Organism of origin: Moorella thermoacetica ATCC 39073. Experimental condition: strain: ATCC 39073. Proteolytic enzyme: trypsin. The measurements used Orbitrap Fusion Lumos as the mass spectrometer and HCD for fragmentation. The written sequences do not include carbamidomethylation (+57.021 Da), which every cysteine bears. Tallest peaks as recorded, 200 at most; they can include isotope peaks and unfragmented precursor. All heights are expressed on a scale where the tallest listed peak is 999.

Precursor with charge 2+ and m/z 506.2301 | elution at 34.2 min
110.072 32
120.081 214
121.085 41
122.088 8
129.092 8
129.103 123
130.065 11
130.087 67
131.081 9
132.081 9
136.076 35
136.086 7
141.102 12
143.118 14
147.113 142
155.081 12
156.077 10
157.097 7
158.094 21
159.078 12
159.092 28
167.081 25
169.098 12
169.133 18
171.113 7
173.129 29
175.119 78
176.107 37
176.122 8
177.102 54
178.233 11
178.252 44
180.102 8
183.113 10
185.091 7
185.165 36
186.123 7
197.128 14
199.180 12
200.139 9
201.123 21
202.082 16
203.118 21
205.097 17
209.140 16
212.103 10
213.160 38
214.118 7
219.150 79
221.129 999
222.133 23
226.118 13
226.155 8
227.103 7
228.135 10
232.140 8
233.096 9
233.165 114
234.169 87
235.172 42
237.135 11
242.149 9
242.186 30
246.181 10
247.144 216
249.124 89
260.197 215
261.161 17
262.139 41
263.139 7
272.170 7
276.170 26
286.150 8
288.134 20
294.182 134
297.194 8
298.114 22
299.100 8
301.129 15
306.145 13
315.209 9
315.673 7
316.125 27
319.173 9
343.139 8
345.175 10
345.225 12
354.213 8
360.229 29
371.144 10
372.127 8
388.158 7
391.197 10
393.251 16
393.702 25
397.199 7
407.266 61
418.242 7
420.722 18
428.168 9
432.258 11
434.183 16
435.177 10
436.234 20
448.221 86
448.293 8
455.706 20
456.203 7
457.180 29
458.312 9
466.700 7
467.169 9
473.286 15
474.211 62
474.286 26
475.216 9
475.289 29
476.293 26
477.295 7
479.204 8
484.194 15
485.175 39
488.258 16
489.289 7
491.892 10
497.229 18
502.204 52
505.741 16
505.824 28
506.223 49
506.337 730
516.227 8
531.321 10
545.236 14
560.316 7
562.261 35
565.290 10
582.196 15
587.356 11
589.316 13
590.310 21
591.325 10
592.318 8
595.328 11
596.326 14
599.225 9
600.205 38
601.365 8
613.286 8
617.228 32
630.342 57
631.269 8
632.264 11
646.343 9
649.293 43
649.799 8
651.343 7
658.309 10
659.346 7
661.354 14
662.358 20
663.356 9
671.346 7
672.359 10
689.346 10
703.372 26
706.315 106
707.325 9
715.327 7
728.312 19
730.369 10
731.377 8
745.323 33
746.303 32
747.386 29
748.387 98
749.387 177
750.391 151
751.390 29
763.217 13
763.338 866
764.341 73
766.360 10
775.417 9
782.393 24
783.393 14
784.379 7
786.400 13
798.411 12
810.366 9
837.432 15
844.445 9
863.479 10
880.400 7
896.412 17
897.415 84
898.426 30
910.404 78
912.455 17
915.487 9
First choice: TFGGSNWDK (confidence 99%)
Mods: none | Formula: C45H62N12O15 | Theoretical neutral mass: 1010.4458 Da | Share of listed intensity explained: 42% | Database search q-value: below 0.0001 | Protein: SLH domain-containing protein (Moth_2145, Q2RGK4) | Location: 298-306
Assignments:
120.081,immonium F
121.085,immonium F+i
122.088,immonium F+2i
129.103,y1-18
130.087,y1-17
147.113,y1
159.092,immonium W
177.102,internal-FG-28
202.082,internal-SN
205.097,internal-FG
221.129,a2
222.133,a2+i
249.124,b2
262.139,y2
288.134,b3-18
301.129,internal-NW
306.145,b3
316.125,internal-GGSN
388.158,internal-SNW
448.221,y3
455.706,y8^2
497.229,p-18^2
545.236,y4-17
562.261,y4
632.264,y5-17
649.293,y5
706.315,y6
707.325,y6+i
745.323,y7-18
746.303,y7-17
763.338,y7
764.341,y7+i
910.404,y8